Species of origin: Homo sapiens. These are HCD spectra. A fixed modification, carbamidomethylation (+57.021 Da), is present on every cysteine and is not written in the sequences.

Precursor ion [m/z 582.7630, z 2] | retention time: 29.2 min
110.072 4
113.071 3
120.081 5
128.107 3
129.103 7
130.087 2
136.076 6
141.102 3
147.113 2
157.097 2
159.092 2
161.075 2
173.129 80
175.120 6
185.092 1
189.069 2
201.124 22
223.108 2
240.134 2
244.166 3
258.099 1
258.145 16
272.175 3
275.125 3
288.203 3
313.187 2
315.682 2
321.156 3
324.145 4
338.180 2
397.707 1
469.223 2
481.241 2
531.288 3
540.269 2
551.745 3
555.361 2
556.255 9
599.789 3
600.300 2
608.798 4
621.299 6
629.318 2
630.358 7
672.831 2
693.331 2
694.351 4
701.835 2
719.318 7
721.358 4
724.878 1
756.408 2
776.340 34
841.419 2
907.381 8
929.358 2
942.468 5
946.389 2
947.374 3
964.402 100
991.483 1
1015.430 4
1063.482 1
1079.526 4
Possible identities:
- TVGMGYSMYR 99%
Mods: none
Molecular formula: C50H77N13O15S2
Precursor mass error: +0.9 ppm
Matched intensity: 72%
Cleavages seen: 8 of 9
Matched peaks: 175.120 is y1; 338.180 is y2; 469.223 is y3; 556.255 is y4; 719.318 is y5; 776.340 is y6; 907.381 is y7; 964.402 is y8; 201.124 is b2; 258.145 is b3; 321.156 is y2-NH3; 946.389 is y8-H2O; 947.374 is y8-NH3; 240.134 is b3-H2O; 173.129 is a2; 129.103 is internal VG-CO; 157.097 is internal VG; 161.075 is internal GM-CO; 189.069 is internal GM; 136.076 is Y immonium